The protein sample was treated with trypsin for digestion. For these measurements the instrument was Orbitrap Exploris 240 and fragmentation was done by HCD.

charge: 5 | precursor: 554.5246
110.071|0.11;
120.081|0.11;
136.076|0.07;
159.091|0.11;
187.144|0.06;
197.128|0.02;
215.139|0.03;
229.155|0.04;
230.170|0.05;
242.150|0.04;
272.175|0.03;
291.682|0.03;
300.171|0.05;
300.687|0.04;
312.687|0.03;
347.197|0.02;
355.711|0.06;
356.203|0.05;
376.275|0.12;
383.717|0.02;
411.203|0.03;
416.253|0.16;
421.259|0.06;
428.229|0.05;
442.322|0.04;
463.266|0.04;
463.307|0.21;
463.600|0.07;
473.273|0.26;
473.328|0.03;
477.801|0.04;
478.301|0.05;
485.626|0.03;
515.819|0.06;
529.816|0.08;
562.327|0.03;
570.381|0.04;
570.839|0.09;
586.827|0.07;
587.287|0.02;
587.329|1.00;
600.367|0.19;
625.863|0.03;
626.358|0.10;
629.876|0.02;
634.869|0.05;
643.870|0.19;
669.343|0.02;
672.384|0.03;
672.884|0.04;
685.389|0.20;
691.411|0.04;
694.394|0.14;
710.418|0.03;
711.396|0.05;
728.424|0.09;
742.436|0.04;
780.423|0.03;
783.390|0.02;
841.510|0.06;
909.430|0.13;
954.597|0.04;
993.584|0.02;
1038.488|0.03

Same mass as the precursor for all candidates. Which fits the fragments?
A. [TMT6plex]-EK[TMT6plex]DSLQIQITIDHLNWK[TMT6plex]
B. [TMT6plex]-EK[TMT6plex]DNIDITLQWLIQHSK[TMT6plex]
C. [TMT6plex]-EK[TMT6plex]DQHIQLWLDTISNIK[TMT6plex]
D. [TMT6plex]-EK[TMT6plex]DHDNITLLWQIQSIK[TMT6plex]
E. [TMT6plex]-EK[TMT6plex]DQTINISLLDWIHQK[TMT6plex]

B, [TMT6plex]-EK[TMT6plex]DNIDITLQWLIQHSK[TMT6plex]. Matches among the b and y ions: 2 for A, 18 for B, 2 for C, 2 for D and 2 for E.

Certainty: 0.99
Matched peaks: Imm-H at 110.071, Imm-W at 159.091, internal IT-CO at 187.144, internal IT-H2O at 197.128, internal IT at 215.139, cleaved tag at 230.170, internal LQ at 242.150, internal WL-CO at 272.175, y(3)-H2O 2+ at 291.682, internal WL at 300.171, y(3) 2+ at 300.687, y(4)-H2O 2+ at 355.711, y(4)-NH3 2+ at 356.203, y(1) at 376.275, b(3) 2+ at 416.253, y(5) 2+ at 421.259, internal LQW at 428.229, y(2) at 463.307, b(4) 2+ at 473.273, y(6) 2+ at 477.801, y(6) 2+ isotope at 478.301, b(5) 2+ at 529.816, y(7)-NH3 2+ at 562.327, y(7) 2+ at 570.839, b(6) 2+ at 587.329, y(3) at 600.367, y(8)-H2O 2+ at 625.863, y(8)-NH3 2+ at 626.358, y(8) 2+ at 634.869, b(7) 2+ at 643.870, b(8)-H2O 2+ at 685.389, y(9) 2+ at 691.411, b(8) 2+ at 694.394, y(4)-H2O at 710.418, y(4)-NH3 at 711.396, y(4) at 728.424, y(5) at 841.510, y(6) at 954.597